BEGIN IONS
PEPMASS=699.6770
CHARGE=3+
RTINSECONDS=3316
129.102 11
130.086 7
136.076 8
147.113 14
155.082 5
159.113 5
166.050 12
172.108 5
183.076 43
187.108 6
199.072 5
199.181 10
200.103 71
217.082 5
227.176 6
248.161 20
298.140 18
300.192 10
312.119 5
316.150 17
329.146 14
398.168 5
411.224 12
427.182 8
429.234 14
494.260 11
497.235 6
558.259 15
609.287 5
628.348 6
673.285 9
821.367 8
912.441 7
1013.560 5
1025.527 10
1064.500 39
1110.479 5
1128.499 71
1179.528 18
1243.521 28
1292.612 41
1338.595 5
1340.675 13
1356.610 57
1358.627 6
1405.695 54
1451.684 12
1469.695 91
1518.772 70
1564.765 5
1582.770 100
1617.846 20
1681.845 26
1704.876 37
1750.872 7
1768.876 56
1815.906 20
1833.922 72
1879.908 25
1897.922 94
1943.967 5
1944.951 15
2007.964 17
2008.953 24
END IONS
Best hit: AQESVIILDSRPDDM[+15.9949]YTK - 99%
Modified residues: oxidation on M15
Molecular formula: C89H145N23O33S
Calculated mass: 2096.0096 Da
Mass error: -0.2 ppm
Explained intensity: 92%
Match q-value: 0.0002
Residues whose order the peaks leave open: A1-Q2, S10-D13
Interpreted peaks: 129.10 is y1-H2O; 130.09 is y1-NH3; 136.08 is immonium Y; 147.11 is y1; 159.11 is int SV-CO; 172.11 is a2; 183.08 is b2-NH3; 187.11 is int SV; 199.07 is int ES-H2O; 199.18 is int II-CO; 200.10 is b2; 217.08 is int ES; 227.18 is int II; 248.16 is y2; 298.14 is int ESV-H2O; 300.19 is int SVI; 312.12 is b3-NH3; 316.15 is int ESV; 329.15 is b3; 398.17 is b4-H2O; 411.22 is y3; 429.23 is int ESVI; 494.26 is y4-CH4SO; 497.24 is b5-H2O; 558.26 is y4; 609.29 is y5-CH4SO; 673.29 is y5; 821.37 is y7-CH4SO; 1064.50 is y9-CH4SO; 1110.48 is y9-H2O; 1128.50 is y9; 1179.53 is y10-CH4SO; 1243.52 is y10; 1292.61 is y11-CH4SO; 1338.60 is y11-H2O; 1356.61 is y11; 1405.70 is y12-CH4SO; 1451.68 is y12-H2O; 1469.70 is y12; 1518.77 is y13-CH4SO; 1564.77 is y13-H2O; 1582.77 is y13; 1617.85 is y14-CH4SO; 1681.85 is y14; 1704.88 is y15-CH4SO; 1750.87 is y15-H2O; 1768.88 is y15; 1833.92 is y16-CH4SO; 1879.91 is y16-H2O; 1897.92 is y16; 2007.96 is y17-H2O; 2008.95 is y17-NH3

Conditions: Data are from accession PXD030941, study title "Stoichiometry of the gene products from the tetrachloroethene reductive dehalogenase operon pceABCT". Enzyme: trypsin. What were the spectra measured on? Orbitrap Exploris 480.